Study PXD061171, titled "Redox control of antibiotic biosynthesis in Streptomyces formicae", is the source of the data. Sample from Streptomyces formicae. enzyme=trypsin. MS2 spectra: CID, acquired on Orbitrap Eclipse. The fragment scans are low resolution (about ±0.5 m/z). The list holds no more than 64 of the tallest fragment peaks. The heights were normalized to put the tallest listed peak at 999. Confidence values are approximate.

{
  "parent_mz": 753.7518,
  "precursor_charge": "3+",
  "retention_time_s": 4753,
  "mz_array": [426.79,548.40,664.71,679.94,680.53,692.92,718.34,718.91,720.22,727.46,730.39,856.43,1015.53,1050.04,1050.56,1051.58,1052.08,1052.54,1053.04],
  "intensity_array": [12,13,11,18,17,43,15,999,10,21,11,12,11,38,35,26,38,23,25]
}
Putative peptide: (tmtpro)-K(tmtpro)DFNSGAMIENIVGR
Match probability: 60%
Alternatives: none found
Measured neutral mass: 2258.234 Da
Peak annotations: no ion series assigned